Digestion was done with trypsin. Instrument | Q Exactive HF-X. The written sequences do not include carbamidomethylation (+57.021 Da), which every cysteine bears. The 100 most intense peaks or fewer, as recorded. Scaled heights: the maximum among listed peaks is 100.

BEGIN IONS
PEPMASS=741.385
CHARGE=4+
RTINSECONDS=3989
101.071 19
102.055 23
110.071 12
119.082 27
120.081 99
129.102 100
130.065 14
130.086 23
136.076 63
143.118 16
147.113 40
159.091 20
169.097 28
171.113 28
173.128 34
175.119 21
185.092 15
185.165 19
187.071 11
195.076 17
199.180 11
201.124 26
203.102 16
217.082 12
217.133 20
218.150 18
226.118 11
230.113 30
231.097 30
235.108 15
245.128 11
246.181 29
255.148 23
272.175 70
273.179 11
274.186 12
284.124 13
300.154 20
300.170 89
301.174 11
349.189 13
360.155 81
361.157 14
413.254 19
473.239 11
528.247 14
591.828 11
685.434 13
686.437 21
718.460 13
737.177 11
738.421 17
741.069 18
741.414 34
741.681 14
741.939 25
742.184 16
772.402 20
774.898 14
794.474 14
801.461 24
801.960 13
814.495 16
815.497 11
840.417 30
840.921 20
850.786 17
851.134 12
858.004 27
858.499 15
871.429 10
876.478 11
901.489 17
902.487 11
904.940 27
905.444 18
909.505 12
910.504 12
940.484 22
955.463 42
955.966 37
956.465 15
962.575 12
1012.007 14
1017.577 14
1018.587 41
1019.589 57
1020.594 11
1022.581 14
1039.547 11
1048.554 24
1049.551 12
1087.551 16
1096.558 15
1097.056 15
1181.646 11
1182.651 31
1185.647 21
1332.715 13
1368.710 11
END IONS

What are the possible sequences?
WLIPFDPALTEMDTFYLDKYKEVK - 90%

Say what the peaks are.
  147.113 y1 +K
  246.181 y2 +V
  794.474 y6
  909.505 y7 +D
  1022.581 y8 +L
  1185.647 y9 +Y
  1332.715 y10 +F
  774.898 y12(2+) +DT
  840.417 y13(2+) +M
  904.940 y14(2+) +E
  955.463 y15(2+) +T
  1012.007 y16(2+) +L
  300.170 b2 +WL
  413.254 b3 +I
  772.402 b6 +PFD
  940.484 b8 +PA
  129.102 y1-H2O
  130.086 y1-NH3
  272.175 a2
  284.124 int. DPA
  360.155 int. PFD
  473.239 int. IPFD
  528.247 int. PFDPA
  102.055 immonium E
  120.081 immonium F
  136.076 immonium Y
  159.091 immonium W
  273.179 a2 isotope
  301.174 b2 isotope
  361.157 int. PFD isotope
  840.921 y13(2+) isotope
  905.444 y14(2+) isotope
  910.504 y7 isotope
  955.966 y15(2+) isotope
  956.465 y15(2+) 2nd isotope

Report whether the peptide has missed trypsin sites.
2 altogether: after K19 and K21.